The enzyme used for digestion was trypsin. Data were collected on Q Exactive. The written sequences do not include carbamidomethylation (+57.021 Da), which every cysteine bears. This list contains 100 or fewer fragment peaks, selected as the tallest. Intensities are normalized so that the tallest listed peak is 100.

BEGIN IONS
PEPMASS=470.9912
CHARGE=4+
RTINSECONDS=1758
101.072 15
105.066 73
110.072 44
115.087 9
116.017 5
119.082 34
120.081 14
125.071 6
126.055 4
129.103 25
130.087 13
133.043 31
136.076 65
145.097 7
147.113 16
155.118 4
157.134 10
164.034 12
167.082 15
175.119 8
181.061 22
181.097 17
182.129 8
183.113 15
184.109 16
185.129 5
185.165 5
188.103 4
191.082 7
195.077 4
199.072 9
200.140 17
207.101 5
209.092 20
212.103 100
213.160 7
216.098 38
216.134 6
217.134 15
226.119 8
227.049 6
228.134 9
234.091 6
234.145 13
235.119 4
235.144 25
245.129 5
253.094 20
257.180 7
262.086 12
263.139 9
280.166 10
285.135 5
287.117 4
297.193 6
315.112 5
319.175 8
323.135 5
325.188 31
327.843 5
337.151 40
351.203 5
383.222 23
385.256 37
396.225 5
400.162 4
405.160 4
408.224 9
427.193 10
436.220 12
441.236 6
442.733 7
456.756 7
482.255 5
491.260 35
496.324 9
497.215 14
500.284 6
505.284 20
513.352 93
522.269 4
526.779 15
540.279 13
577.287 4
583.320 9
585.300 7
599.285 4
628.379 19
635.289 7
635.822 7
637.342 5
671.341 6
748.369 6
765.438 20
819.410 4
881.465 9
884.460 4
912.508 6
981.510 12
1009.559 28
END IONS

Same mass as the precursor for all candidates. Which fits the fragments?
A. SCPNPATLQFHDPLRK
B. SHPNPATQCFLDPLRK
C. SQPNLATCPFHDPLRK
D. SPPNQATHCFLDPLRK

Answer: C (SQPNLATCPFHDPLRK).

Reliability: 0.99
What each peak is:
147.113  y1
513.352  y4
257.180  y4++
628.379  y5
765.438  y6
383.222  y6++
912.508  y7
456.756  y7++
1009.559  y8
505.284  y8++
585.300  y9++
635.822  y10++
671.341  y11++
216.098  b2
427.193  b4
540.279  b5
129.103  y1-H2O
130.087  y1-NH3
200.140  y3-NH3++
496.324  y4-NH3
199.072  b2-NH3
522.269  b5-H2O
188.103  a2
325.188  PNL internal
396.225  PNLA internal
400.162  FHD internal
405.160  CPF internal
497.215  PFHD internal
101.072  Q immonium
110.072  H immonium
120.081  F immonium
133.043  C(cam) immonium